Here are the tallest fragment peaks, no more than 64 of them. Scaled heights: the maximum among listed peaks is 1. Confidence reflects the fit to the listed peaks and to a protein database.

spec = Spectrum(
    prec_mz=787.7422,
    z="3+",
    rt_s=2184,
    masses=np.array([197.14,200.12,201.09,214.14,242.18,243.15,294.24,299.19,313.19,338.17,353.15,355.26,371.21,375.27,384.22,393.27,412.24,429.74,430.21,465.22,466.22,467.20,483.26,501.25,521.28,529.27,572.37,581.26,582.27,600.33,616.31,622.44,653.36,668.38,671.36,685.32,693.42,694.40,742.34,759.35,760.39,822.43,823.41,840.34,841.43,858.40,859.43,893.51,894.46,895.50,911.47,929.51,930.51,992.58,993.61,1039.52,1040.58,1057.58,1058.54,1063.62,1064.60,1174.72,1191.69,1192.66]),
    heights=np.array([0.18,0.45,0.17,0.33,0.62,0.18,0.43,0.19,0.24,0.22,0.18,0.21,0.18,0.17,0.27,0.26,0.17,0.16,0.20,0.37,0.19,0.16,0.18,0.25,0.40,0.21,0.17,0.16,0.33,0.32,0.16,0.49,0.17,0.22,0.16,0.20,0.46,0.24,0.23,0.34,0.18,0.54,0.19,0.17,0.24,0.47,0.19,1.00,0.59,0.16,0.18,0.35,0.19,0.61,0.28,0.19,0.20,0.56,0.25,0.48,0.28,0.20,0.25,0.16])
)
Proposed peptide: QLLEDC(+57.02)VAQIQAVAEATGAVFK, 99%
Mods: carbamidomethylation on C6; Formula: C103H169N27O34S; Calculated monoisotopic mass: 2360.2046 Da; Mass error: +0.1 ppm; Backbone bonds with an ion: 16 of 21; Source protein: Small ribosomal subunit protein uS10 domain-containing protein (CHLRE_03g195650v5, A8IWQ1); Organism: Chlamydomonas reinhardtii; Precursor neutral mass: 2360.205 Da
Peak labels: {"294.24": "y2", "393.27": "y3", "197.14": "y3++", "521.28": "y5", "622.44": "y6", "693.42": "y7", "822.43": "y8", "893.51": "y9", "992.58": "y10", "1063.62": "y11", "1191.69": "y12", "653.36": "y13++", "242.18": "b2", "355.26": "b3", "759.35": "b6", "858.40": "b7", "929.51": "b8", "1057.58": "b9", "685.32": "b12++", "375.27": "y3-H2O", "581.26": "b5-H2O", "582.27": "b5-NH3", "742.34": "b6-NH3", "840.34": "b7-H2O", "841.43": "b7-NH3", "911.47": "b8-H2O", "1039.52": "b9-H2O", "214.14": "a2", "694.40": "y7 isotope", "760.39": "b6 isotope", "823.41": "y8 isotope", "859.43": "b7 isotope", "894.46": "y9 isotope", "930.51": "b8 isotope", "993.61": "y10 isotope", "1058.54": "b9 isotope", "1064.60": "y11 isotope", "1192.66": "y12 isotope"}

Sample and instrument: Material from Chlamydomonas reinhardtii was analysed. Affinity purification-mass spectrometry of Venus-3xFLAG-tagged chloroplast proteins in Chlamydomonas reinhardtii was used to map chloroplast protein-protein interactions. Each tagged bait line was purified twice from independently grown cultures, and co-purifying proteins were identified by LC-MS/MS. Sample conditions: material: cells; genotype: expressing Venus-3xFLAG-tagged chloroplast protein; treatment: anti-FLAG affinity purification; medium: TP medium, air bubbling, 150 umol photons m-2 s-1 light; extract: FLAG pull-down eluate, in-gel tryptic digest. Protease used: trypsin. The mass spectrometer was Orbitrap Fusion Lumos. Fragment masses are of low resolution, good to about 0.5 m/z.